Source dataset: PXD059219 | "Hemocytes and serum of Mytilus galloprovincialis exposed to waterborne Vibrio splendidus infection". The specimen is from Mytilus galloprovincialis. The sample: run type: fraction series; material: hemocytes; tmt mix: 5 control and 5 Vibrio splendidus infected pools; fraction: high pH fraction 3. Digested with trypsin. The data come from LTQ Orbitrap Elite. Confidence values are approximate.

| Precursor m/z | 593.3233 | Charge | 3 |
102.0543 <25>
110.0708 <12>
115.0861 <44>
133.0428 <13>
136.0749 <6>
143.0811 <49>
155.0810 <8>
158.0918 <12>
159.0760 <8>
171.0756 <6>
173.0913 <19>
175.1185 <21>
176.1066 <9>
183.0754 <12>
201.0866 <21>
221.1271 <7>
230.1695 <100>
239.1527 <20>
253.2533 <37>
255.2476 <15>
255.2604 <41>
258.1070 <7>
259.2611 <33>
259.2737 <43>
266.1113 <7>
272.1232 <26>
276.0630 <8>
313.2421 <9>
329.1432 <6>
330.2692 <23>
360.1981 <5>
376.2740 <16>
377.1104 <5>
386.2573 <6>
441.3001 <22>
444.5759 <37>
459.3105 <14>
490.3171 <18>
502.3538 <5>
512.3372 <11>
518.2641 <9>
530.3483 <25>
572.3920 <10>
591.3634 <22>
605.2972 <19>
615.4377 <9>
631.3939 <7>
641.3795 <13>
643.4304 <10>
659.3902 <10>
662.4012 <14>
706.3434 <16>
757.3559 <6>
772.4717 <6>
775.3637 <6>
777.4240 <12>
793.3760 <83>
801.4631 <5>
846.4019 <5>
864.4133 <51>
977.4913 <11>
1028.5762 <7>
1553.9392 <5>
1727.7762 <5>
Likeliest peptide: AAEATK(tmt)LASTSASNAR - 99%
Formula: C70[13C]4H129N22[15N]O27
Calculated mass: 1776.9533 Da
Intensity explained: 48%
Bond coverage: 10 of 15
Protein: Drebrin-like protein (MGAL_10B017490, A0A8B6H197)
Protein's organism: Mytilus galloprovincialis
Order not shown by the fragments: A4-K6, A12-S13, N14-A15
Peak labels: y(1) 175.1185, y(3) 360.1981, y(5) 518.2641, y(6) 605.2972, y(7) 706.3434, y(8) 793.3760, y(9) 864.4133, y(10) 977.4913, b(2) 143.0811, b(3) 272.1232, b(6) 801.4631, y(1)-NH3 158.0918, y(8)-H2O 775.3637, y(9)-H2O 846.4019, a(2) 115.0861, ATK(tmt)-H2O internal 512.3372, ATK(tmt) internal 530.3483, TK(tmt)L internal 572.3920, ATK(tmt)L internal 643.4304, EATK(tmt) internal 659.3902, imm(E) 102.0543, intact tag 230.1695